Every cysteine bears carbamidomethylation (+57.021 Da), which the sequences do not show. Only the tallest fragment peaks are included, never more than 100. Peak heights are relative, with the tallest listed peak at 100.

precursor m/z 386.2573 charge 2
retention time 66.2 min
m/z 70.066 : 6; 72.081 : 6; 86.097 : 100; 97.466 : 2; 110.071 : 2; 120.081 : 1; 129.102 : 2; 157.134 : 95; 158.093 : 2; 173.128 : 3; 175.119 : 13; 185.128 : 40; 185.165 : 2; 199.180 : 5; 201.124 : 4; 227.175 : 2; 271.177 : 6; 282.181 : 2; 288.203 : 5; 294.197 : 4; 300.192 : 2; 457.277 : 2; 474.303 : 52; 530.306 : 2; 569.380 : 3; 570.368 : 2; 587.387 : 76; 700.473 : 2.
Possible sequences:
#1 ALLSVLR: 0.99
Modifications: none
Elemental formula: C35H66N10O9
Monoisotopic mass: 770.5014 Da
Precursor error: -1.8 ppm
Explained intensity: 96%
Bonds covered: 5 of 6
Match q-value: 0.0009
Neutral mass: 770.500 Da
Fragment ions: immonium L/I 86.097; a2 157.134; y5 587.387; y4 474.303; b2 185.128; y1 175.119; y2-NH3 271.177; immonium V 72.081; int(LL-CO) 199.180; y2 288.203; int(LS) 201.124; y5++ 294.197; y5-H2O 569.380; int(LS-CO) 173.128; int(LSV-H2O) 282.181; int(LSV) 300.192; y1-NH3 158.093; y6 700.473; y4-NH3 457.277; int(LL) 227.175

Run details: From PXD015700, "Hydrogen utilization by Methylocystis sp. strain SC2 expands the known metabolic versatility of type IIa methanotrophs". Species: Methylocystis hydrogenophila. Experimental condition: strain: SC2; material: cells. The proteins were cleaved with trypsin. The spectra were recorded on Q Exactive.